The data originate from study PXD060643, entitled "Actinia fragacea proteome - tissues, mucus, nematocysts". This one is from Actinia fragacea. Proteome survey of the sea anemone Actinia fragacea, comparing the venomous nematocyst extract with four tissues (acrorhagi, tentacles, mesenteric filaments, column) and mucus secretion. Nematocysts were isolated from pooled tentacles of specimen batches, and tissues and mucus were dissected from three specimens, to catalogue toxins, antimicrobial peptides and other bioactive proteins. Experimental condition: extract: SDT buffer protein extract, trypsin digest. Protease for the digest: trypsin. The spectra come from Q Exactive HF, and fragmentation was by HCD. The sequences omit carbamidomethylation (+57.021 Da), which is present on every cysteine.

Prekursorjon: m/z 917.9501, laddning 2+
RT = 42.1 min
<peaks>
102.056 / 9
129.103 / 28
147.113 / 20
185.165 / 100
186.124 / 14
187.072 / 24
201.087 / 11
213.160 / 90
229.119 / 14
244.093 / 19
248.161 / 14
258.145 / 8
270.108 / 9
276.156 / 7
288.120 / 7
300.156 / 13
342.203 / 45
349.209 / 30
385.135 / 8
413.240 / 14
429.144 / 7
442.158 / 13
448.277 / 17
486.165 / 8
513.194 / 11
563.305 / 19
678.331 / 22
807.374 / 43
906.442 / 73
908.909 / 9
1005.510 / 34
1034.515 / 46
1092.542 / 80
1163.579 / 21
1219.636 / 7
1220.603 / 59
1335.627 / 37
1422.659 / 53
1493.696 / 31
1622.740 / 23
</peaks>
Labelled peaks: y1 +K (147.113) | y2 +T (248.161) | y3 +T (349.209) | y4 +V (448.277) | y5 +D (563.305) | y6 +D (678.331) | y7 +E (807.374) | y8 +V (906.442) | y9 +V (1005.510) | y10 +S (1092.542) | y11 +A (1163.579) | y12 +G (1220.603) | y13 +D (1335.627) | y14 +S (1422.659) | y15 +A (1493.696) | y16 +E (1622.740) | b2 +LV (213.160) | b3 +E (342.203) | b4 +A (413.240) | y1-18 (129.103) | a2 (185.165) | int. EA (201.087) | int. VE (229.119) | int. DGA (244.093) | int. ASV (258.145) | int. EAS-18 (270.108) | int. EAS (288.120) | int. VEA (300.156) | imm E (102.056)
Interpretation: LVEASDGASVVEDDVTTK, probability 99%
Modified residues: none; Molecular formula: C76H127N19O33; Theoretical neutral mass: 1833.8844 Da; Explained intensity: 86%; Order taken from the database: L1-V2